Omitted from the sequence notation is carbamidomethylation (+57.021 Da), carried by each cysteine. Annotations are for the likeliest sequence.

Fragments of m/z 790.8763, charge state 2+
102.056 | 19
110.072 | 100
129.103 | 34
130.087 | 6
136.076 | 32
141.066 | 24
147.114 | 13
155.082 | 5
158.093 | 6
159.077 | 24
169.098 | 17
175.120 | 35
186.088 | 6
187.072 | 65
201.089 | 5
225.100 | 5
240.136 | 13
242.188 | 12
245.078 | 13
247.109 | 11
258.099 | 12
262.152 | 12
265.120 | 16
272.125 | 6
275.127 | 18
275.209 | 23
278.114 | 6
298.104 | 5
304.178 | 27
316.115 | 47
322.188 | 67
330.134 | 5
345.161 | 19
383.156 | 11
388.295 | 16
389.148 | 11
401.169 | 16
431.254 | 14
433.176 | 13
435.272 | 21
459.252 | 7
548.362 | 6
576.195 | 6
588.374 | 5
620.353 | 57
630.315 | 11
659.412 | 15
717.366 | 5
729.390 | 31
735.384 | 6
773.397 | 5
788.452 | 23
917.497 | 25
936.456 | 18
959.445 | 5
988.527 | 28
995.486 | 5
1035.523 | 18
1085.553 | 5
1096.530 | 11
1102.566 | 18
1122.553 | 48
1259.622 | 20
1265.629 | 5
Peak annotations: 102.056: immonium E | 129.103: y1-18 | 130.087: y1-17 | 136.076: immonium Y | 147.114: y1 | 159.077: a2 | 187.072: b2 | 272.125: EAA internal | 275.209: y2 | 298.104: b3-18 | 316.115: b3 | 388.295: y3 | 401.169: AEEA internal | 459.252: y8^2 | 576.195: b5-17 | 588.374: y5 | 659.412: y6 | 788.452: y7 | 917.497: y8 | 988.527: y9 | 1085.553: y10-17 | 1102.566: y10 | 1265.629: y11
Ranking:
  ADEYNAEEAAELKK, probability 0.99
PTMs: none
Chemical formula: C67H105N17O27
Precursor error: +0.9 ppm
Bond coverage: 11 of 13
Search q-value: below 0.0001
Taxon: Neurospora crassa
Precursor neutral mass: 1579.738 Da

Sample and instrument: Species: Neurospora crassa. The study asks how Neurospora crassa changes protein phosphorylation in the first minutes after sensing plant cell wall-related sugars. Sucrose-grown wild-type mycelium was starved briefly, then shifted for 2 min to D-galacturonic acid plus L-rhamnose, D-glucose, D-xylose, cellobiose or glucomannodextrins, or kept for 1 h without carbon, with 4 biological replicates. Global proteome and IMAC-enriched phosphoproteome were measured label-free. Recorded for this sample: strain: FGSC 2489; genotype: wild type; medium: Vogel's salts, pre-grown on 2% sucrose; treatment: cellobiose; dose: 0.5%; time: 2 minute. The peptides come from proteins digested with trypsin. Spectrometer: Q Exactive.